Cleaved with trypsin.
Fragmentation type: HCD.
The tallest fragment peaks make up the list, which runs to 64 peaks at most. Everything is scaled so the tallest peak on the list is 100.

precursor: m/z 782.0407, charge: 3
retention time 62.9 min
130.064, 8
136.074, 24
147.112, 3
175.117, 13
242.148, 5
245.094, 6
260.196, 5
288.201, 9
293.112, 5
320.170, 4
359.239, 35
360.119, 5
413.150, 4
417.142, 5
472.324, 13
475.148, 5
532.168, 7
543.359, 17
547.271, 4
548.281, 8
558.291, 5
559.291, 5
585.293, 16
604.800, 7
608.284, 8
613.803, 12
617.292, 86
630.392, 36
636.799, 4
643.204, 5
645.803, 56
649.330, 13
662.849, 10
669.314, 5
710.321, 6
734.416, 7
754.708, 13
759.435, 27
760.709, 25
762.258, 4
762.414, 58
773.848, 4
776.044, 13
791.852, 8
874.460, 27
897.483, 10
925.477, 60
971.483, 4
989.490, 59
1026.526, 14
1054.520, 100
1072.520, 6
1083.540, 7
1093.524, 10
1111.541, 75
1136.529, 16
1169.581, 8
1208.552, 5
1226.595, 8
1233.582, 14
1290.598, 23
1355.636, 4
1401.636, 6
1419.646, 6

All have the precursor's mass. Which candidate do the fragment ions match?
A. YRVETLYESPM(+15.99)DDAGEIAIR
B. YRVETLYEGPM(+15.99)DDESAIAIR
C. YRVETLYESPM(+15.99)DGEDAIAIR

B (YRVETLYEGPM(+15.99)DDESAIAIR).

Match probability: 99%
Annotated peaks: 1054.520 b8+, 617.292 y11++, 1111.541 b9+, 925.477 b7+, 989.490 y9+, 762.414 b6+, 645.803 y12++, 630.392 y6+, 359.239 y3+, 874.460 y8+, 759.435 y7+, 760.709 precursor-CH4SO+++, 136.074 Y immonium, 1290.598 y12+, 543.359 y5+, 1136.529 y10+, 585.293 y11-CH4SO++, 1026.526 a8+, 1233.582 y11+, 175.117 y1+, 649.330 b5+, 776.044 precursor-H2O+++, 472.324 y4+, 613.803 y12-CH4SO++, 897.483 a7+, 1093.524 b9-H2O+, 288.201 y2+, 791.852 y14++, 1169.581 y11-CH4SO+, 1226.595 y12-CH4SO+, 608.284 y11-H2O++, 548.281 b4+, 734.416 a6+, 1083.540 a9+, 604.800 b10++, 710.321 y13++, 245.094 internal-PM(+15.99), 1419.646 y13+, 1401.636 y13-H2O+, 1072.520 y10-CH4SO+, 417.142 internal-GPM(+15.99)D, 293.112 internal-YE, 475.148 internal-PM(+15.99)DD, 669.314 b11-H2O++, 971.483 y9-H2O+, 320.170 b2+, 636.799 y12-H2O++, 1355.636 b11+, 547.271 b9-H2O++